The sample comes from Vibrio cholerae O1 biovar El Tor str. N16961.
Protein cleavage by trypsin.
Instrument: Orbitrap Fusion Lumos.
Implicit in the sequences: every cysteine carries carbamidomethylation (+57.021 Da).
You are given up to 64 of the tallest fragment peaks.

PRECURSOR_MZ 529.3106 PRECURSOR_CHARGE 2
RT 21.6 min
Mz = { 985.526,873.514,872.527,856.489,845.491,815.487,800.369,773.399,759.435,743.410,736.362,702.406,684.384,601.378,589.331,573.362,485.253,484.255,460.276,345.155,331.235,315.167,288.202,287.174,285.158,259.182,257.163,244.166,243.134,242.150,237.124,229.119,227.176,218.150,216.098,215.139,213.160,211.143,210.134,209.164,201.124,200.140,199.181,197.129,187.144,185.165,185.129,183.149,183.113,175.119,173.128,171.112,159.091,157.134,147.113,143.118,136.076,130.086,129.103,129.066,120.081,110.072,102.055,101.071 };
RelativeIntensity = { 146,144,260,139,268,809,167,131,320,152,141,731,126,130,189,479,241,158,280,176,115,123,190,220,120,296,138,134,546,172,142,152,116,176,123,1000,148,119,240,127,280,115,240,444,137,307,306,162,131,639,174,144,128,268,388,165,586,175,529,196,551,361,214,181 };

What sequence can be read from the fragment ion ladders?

The neutral mass calculated from the precursor m/z 529.3106 and charge 2+ is 1056.607 Da.

y-ion ladder, read starting at the C-terminus, from H2O plus a proton (19.018):
y1 147.113: +128.095 = K
y2 218.150: +71.037 = A
y3 331.235: +113.085 = L/I
y4 460.276: +129.041 = E
y5 573.362: +113.086 = L/I
y6 702.406: +129.044 = E
y7 815.487: +113.081 = L/I
MH+ exceeds the last y ion by 242.13, corresponding to maybe E + L/I, or K + N; order not shown

These steps get as far as <gap 242.13>LELELAK, leaving the gaps open. Read L as L or I.

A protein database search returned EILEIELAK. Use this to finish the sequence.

242.13: EI, 242.127 by calculation
Whole peptide: calculated 1056.607 Da, measured 1056.607.

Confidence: 99%
Ions assigned: [(102.06, "a1"), (129.10, "y1-18"), (130.09, "y1-17"), (147.11, "y1"), (200.14, "y2-18"), (201.12, "y2-17"), (215.14, "a2"), (218.15, "y2"), (243.13, "b2"), (331.24, "y3"), (460.28, "y4"), (573.36, "y5"), (702.41, "y6"), (815.49, "y7")]